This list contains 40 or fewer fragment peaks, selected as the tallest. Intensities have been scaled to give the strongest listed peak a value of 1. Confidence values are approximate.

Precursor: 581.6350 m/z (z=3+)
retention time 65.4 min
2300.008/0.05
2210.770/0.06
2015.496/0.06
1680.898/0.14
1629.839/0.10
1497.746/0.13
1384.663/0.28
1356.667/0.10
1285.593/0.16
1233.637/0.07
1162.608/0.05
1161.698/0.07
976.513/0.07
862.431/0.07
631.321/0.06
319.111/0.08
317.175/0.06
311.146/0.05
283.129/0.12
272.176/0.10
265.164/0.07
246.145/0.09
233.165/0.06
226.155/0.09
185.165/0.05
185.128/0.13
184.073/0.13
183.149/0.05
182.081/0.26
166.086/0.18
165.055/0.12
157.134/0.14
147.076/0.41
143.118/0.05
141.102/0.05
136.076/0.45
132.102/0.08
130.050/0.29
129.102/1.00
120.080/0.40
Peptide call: KNDVVQHYWDVLVQ
Conf.: 90%
Modifications: none
Chemical formula: C80H119N21O23
Monoisotopic mass: 1741.8788 Da
Error: +2.5 ppm
Intensity explained: 32%
Cleavages seen: 4 of 13
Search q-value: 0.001
From protein: Lysosome-associated membrane glycoprotein 2 (LAMP2, P13473)
Residues: 161-174
Protein's organism: Homo sapiens
Peaks accounted for:
130.050 y1-NH3
136.076 Imm-Y
147.076 y1
246.145 y2
1285.593 b10
1356.667 a11
1384.663 b11
1497.746 b12

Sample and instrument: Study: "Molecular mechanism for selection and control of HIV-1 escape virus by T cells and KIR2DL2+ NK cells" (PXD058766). Species listed for the study: Homo sapiens and Human immunodeficiency virus 1. Conditions of this sample: strain: CD4.221-C*12:02; material: B lymphoblastoid cells; treatment: HIV-1 NL4-3 PolV472A infection; genotype: virus Pol V472A mutant; time: 3 days post infection; extract: HLA class I peptides (W6/32 immunoprecipitation); fraction: even fraction pool. The workflow contained no protease digestion step. Acquisition instrument: Q Exactive HF.